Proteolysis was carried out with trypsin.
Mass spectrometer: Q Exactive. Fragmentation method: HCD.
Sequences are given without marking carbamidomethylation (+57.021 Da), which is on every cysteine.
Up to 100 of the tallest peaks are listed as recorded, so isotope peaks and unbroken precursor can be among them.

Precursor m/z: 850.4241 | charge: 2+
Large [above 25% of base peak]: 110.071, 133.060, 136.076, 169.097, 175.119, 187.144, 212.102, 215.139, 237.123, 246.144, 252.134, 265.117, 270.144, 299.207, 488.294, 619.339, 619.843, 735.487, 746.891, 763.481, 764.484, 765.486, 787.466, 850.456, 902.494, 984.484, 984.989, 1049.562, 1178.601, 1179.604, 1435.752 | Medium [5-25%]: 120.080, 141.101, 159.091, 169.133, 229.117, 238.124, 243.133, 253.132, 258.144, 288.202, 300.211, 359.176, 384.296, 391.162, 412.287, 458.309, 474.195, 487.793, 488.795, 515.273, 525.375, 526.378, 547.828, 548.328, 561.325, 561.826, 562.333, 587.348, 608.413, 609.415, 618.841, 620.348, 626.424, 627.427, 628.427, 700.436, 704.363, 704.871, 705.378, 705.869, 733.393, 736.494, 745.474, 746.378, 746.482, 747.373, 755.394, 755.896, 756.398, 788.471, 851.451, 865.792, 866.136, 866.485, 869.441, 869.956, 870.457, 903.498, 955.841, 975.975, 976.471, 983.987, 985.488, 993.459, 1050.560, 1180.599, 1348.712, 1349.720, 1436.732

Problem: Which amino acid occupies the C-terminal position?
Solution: R, that is, arginine.

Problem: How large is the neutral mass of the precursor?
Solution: By the relation M = (m/z − 1.00728) × 2, M is 1698.834 Da.

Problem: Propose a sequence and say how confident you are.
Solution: TYSGLEFDSLEAVIR
Assignment confidence: strong, 90%

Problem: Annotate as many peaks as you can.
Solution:
imm F: 120.080
imm Y: 136.076
y(1)+: 175.119
a(2)+: 237.123
a(2)+ isotope: 238.124
internal SGL: 258.144
b(2)+: 265.117
y(2)+: 288.202
b(4)-H2O+: 391.162
y(4)+: 458.309
y(5)+: 587.348
y(6)+: 700.436
y(7)+: 787.466
y(7)+ isotope: 788.471
y(8)+: 902.494
y(8)+ isotope: 903.498
y(9)+: 1049.562
y(9)+ isotope: 1050.560
y(10)+: 1178.601
y(10)+ isotope: 1179.604
y(10)+ 2nd isotope: 1180.599
y(12)+: 1348.712
y(12)+ isotope: 1349.720
y(13)+: 1435.752

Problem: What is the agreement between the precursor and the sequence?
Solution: Calculated m/z: 850.4305; error: -7.5 ppm.

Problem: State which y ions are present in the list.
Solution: y1, y2, y4, y5, y6, y7, y8, y9, y10, y12 and y13.

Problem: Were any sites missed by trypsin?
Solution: Count: 0.

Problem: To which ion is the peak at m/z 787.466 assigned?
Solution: m/z 787.466 is y(7)+: the last 7 residues (SLEAVIR), charge 1+.